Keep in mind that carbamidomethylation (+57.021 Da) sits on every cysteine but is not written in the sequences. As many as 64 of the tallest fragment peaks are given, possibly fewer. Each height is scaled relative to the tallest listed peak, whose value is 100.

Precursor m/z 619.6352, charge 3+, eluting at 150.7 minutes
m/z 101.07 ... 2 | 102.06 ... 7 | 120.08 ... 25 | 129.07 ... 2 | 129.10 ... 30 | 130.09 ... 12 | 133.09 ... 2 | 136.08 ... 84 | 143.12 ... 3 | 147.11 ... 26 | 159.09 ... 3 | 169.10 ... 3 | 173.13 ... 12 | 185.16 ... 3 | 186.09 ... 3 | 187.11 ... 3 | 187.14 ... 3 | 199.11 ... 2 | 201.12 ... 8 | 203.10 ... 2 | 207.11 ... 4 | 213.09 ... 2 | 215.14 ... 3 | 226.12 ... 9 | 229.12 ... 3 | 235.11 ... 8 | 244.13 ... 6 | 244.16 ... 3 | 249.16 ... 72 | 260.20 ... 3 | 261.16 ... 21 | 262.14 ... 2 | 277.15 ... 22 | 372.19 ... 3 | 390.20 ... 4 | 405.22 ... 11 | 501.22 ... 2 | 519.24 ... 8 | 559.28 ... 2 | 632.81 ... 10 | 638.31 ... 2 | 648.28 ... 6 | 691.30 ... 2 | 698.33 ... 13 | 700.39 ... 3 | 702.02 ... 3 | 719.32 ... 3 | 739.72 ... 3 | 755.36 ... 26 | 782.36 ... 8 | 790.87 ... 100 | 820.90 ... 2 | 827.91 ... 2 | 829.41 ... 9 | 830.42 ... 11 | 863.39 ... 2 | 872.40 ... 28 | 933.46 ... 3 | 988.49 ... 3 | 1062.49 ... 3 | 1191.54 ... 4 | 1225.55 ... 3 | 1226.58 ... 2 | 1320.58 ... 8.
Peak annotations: 147.11: y1 +K | 261.16: y2 +N | 390.20: y3 +E | 519.24: y4 +E | 648.28: y5 +E | 719.32: y6 +A | 559.28: y9++ +ERL | 632.81: y10++ +F | 698.33: y11++ +M | 755.36: y12++ +N | 790.87: y13++ +A | 872.40: y14++ +Y | 277.15: b2 +LY | 129.10: y1-H2O | 130.09: y1-NH3 | 244.13: y2-NH3 | 372.19: y3-H2O | 501.22: y4-H2O | 782.36: y13-NH3++ | 863.39: y14-H2O++ | 249.16: a2 | 186.09: internal AN | 207.11: internal YA-CO | 235.11: internal YA | 102.06: Imm-E | 120.08: Imm-F | 136.08: Imm-Y
Peptide call: LYANMFERLAEEENK, probability 99%
Calculated monoisotopic mass: 1855.8774 Da
Precursor error: +3.4 ppm
Matched intensity: 78%
Bonds covered: 12 of 14
Neutral mass: 1855.884 Da
Residues the ladder does not order: E7-L9

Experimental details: This sample is of Homo sapiens origin. Conditions of this sample: material: colorectal tissue, microdissected cells (FFPE); clinical group: normal mucosa. The digesting enzyme was trypsin. Fragmentation = HCD.